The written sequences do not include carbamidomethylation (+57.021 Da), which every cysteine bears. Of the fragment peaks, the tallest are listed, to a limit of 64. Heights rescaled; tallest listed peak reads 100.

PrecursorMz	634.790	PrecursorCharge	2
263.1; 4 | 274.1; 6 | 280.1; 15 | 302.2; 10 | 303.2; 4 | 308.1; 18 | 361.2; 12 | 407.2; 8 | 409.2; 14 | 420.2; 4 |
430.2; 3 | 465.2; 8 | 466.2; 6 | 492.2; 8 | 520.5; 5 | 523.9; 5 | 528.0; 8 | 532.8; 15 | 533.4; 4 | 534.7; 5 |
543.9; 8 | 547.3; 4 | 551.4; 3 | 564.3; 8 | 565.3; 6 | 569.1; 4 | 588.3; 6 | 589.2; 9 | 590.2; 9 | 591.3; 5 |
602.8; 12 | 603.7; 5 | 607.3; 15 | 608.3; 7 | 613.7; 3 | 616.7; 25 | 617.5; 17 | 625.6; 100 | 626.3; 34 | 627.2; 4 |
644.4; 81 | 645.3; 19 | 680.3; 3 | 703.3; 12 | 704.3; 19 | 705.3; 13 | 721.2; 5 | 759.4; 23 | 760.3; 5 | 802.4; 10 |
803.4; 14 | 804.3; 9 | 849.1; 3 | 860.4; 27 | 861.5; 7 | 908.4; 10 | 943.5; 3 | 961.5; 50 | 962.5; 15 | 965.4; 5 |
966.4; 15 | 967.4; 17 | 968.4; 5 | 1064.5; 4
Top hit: CFTTDPSVRW
Estimated confidence: 0.99
Alternatives: nothing close
Mods: only the fixed ones
Calculated monoisotopic mass: 1267.5656 Da
Intensity explained: 57%
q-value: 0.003
Source protein: Plasminogen (PLG, P00747)
Residues: 437-446
Organism: Homo sapiens
Order not fixed by the main ion series: C1-F2, S7-V8
Fragment matches: 280.1 -> a2; 308.1 -> b2; 361.2 -> y2; 409.2 -> b3; 492.2 -> b4-H2O; 532.8 -> b9 2+; 547.3 -> y4; 607.3 -> b5-H2O; 608.3 -> b5-H2O 13C; 625.6 -> precursor-H2O 2+; 644.4 -> y5; 645.3 -> y5 13C; 704.3 -> b6-H2O; 759.4 -> y6; 760.3 -> y6 13C; 860.4 -> y7; 861.5 -> y7 13C; 908.4 -> b8; 943.5 -> y8-H2O; 961.5 -> y8; 962.5 -> y8 13C; 1064.5 -> b9

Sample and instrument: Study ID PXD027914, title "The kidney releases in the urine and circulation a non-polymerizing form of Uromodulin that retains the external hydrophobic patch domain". Source organism: Homo sapiens. Digestion enzyme: chymotrypsin. Fragmentation mode: CID. Fragment masses are of low resolution, good to about 0.5 m/z.